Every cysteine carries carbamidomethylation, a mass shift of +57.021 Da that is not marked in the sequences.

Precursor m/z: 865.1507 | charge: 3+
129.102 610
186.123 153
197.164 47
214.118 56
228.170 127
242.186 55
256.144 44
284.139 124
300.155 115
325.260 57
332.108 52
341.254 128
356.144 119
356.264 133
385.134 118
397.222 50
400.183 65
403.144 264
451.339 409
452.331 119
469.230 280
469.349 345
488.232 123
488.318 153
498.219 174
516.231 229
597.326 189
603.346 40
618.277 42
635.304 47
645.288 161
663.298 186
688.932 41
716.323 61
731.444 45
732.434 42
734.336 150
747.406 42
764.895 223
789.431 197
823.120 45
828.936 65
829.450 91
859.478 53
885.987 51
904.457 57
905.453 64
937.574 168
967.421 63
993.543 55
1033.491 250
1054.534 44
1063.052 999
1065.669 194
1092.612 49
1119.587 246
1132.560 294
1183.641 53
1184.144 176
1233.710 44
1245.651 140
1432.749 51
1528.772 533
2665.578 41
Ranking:
  KVKIPEELKPWLVEDWDLVTR: high
Chemical formula: C122H193N29O33
Precursor error: -0.5 ppm
Share of listed intensity explained: 63%
Backbone bonds with an ion: 12 of 20
Protein's organism: Homo sapiens
Observed mass: 2592.430 Da
Order taken from the database: K1-V2, P5-L8, P10-W11, L18-R21
Labelled peaks:
228.170  b2
242.186  int. KI
256.144  int. PW-CO
284.139  int. PW
341.254  int. VKI
356.144  int. PEE
356.264  b3
397.222  int. PWL
451.339  b4-H2O
452.331  b4-NH3
469.230  int. IPEE
469.349  b4
488.318  y4
597.326  int. PEELK
603.346  y5
731.444  b12^2
764.895  y12^2
789.431  y6
828.936  y13^2
859.478  precursor-NH3^3
904.457  y7
905.453  y7 13C
937.574  b8
1033.491  y8
1054.534  y17-NH3^2
1063.052  y17^2
1065.669  b9
1119.587  y18^2
1132.560  y9
1183.641  y19^2
1245.651  y10
1528.772  y12

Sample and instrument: Species of origin: Homo sapiens. Precursor fragmentation: HCD.